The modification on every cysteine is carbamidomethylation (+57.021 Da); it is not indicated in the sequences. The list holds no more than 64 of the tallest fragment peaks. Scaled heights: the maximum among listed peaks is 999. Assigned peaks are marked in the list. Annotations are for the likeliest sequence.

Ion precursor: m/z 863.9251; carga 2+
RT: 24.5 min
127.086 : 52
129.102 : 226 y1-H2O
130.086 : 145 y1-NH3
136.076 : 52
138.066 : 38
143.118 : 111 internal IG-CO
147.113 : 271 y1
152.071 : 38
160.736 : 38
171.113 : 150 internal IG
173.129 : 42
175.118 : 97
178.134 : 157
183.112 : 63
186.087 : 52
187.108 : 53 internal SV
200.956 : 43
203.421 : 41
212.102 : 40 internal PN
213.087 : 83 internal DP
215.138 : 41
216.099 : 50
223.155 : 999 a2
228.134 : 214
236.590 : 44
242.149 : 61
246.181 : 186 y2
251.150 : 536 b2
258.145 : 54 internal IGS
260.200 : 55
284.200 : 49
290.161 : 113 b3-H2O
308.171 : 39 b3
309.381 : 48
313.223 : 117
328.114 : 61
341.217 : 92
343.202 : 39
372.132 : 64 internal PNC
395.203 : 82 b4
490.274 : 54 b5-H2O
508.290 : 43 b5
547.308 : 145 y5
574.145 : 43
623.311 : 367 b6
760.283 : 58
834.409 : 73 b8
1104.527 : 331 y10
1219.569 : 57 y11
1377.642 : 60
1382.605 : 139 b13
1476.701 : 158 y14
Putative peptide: HIGSIDPNCSVSDVVK
Probability correct: 99%
Error: +0.0 ppm
Intensity explained: 72%
Bond coverage: 10 of 15
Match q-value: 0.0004
Precursor neutral mass: 1725.836 Da
Order taken from the database: H1-I2, P7-N8, C9-V11, S12-D13

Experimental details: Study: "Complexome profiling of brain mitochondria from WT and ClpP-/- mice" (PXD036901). Sample species: Mus musculus. For digestion, trypsin was used. The measurements used Q Exactive as the mass spectrometer and HCD for fragmentation.